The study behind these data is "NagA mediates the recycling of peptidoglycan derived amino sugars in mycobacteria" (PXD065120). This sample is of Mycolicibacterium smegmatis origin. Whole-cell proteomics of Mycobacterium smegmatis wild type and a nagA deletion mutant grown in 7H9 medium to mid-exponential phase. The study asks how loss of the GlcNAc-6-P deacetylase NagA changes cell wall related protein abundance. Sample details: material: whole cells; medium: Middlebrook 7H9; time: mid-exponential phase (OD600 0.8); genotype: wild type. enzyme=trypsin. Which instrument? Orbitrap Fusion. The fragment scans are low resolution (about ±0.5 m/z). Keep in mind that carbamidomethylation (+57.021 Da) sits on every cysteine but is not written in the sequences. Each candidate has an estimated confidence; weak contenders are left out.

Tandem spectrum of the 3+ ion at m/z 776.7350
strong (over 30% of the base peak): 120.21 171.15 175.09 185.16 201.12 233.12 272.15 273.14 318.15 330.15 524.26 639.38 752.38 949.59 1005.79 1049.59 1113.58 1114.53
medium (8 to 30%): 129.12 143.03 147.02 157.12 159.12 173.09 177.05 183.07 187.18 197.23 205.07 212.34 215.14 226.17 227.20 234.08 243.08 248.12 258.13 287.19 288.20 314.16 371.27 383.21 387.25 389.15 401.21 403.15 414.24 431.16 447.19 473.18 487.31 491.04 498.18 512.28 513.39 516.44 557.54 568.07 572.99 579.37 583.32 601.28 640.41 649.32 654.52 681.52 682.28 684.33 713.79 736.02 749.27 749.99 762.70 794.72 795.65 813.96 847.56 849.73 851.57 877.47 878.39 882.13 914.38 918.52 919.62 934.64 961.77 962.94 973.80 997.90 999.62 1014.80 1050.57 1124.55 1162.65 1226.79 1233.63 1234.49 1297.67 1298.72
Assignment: IGFLAEAEAEAIDM[+15.9949]VLDHVIR [99%]
Mass error: +0.0 ppm | Matched intensity: 34% | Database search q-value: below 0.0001
Fragment matches: {"y1": 175.09, "y2": 288.20, "y3": 387.25, "y4": 524.26, "y5": 639.38, "y6": 752.38, "y7": 851.57, "y9": 1113.58, "y11": 1297.67, "y11^2": 649.32, "y12^2": 713.79, "y14^2": 813.96, "y17^2": 949.59, "y18^2": 1005.79, "b2": 171.15, "b3": 318.15, "b4": 431.16, "b10^2": 516.44, "y1-H2O": 157.12, "b7-H2O": 684.33, "imm(F)": 120.21, "y9+i": 1114.53, "y11+i": 1298.72}